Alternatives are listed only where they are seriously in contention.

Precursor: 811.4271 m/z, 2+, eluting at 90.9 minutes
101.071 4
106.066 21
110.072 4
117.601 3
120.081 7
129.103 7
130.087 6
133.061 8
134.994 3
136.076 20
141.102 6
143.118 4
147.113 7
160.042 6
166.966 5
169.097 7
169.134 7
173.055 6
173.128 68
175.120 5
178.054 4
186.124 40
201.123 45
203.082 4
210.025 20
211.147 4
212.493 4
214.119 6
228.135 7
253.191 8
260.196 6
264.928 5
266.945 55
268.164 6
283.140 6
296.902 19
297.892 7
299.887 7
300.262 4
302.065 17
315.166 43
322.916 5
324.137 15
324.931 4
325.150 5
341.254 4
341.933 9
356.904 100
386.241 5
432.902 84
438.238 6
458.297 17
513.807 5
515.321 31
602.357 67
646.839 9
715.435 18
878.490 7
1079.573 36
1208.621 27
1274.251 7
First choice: SLNVESNYISGPTLK
Conf.: near certain
Modified residues: none
Monoisotopic mass: 1620.8359 Da
Precursor mass error: +2.3 ppm
Matched intensity: 40%
Precursor neutral mass: 1620.840 Da
Assignments: a2 173.128 | b2 201.123 | b3 315.166 | internal-NV-28 186.124 | y10 1079.573 | y5 515.321 | y11 1208.621 | immonium Y 136.076 | y7 715.435 | y4 458.297 | y1 147.113 | y8 878.490 | internal-LN 228.135 | y1-18 129.103 | internal-NV 214.119 | y2 260.196 | y1-17 130.087

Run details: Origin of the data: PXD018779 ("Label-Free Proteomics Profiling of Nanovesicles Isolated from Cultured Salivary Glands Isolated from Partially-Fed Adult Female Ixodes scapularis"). The sample analysed here came from Ixodes scapularis. Sample details: material: salivary gland extracellular vesicles; time: partially fed adult female, 24 hours ex vivo culture; medium: L15C300 vesicle-free medium; extract: sucrose gradient vesicle fraction. Proteins were cut into peptides with trypsin. Acquisition instrument: Q Exactive HF.